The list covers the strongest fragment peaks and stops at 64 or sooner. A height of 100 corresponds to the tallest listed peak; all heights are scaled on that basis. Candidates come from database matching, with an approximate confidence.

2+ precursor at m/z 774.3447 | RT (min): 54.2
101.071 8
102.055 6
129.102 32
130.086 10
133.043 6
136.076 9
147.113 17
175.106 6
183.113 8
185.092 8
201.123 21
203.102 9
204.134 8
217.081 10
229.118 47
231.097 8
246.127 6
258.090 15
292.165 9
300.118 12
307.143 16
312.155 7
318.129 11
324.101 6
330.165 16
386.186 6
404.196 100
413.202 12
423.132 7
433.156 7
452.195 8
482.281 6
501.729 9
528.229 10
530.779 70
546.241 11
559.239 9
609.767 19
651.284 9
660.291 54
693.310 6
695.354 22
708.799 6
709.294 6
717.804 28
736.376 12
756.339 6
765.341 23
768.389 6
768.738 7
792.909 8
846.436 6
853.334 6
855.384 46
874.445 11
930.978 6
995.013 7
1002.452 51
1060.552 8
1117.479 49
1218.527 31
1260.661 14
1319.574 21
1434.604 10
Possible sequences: {"LDTTDFC(cam)YKPC(cam)K": "99%"}
Modified residues: carbamidomethylation on C7 and carbamidomethylation on C11; Molecular formula: C67H102N16O22S2; Share of listed intensity explained: 80%; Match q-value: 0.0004; Observed mass: 1546.675 Da; Cleavage: one end was not made by the enzyme
Marked peaks:
| m/z | ion |
|---|---|
| 147.113 | y(1) |
| 307.143 | y(2) |
| 404.196 | y(3) |
| 695.354 | y(5) |
| 855.384 | y(6) |
| 1002.452 | y(7) |
| 501.729 | y(7)++ |
| 1117.479 | y(8) |
| 559.239 | y(8)++ |
| 1218.527 | y(9) |
| 609.767 | y(9)++ |
| 1319.574 | y(10) |
| 660.291 | y(10)++ |
| 1434.604 | y(11) |
| 717.804 | y(11)++ |
| 229.118 | b(2) |
| 330.165 | b(3) |
| 546.241 | b(5) |
| 693.310 | b(6) |
| 853.334 | b(7) |
| 129.102 | y(1)-H2O |
| 130.086 | y(1)-NH3 |
| 386.186 | y(3)-H2O |
| 651.284 | y(10)-H2O++ |
| 708.799 | y(11)-H2O++ |
| 709.294 | y(11)-NH3++ |
| 312.155 | b(3)-H2O |
| 413.202 | b(4)-H2O |
| 528.229 | b(5)-H2O |
| 201.123 | a(2) |
| 765.341 | parent-H2O++ |
| 175.106 | internal-TT-CO |
| 185.092 | internal-TT-H2O |
| 203.102 | internal-TT |
| 217.081 | internal-DT |
| 258.090 | internal-PC(cam) |
| 292.165 | internal-YK |
| 300.118 | internal-DTT-H2O |
| 318.129 | internal-DTT |
| 324.101 | internal-C(cam)Y |
| 423.132 | internal-DFC(cam) |
| 433.156 | internal-DTTD |
| 452.195 | internal-C(cam)YK |
| 133.043 | imm(C(cam)) |
| 136.076 | imm(Y) |

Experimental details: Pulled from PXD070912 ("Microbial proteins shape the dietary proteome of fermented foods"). Sample details: material: tempeh; extract: SDS lysate, S-Trap tryptic peptides. Protein digestion was performed with trypsin. Instrument used: Orbitrap Exploris 480. Fragmentation used: HCD.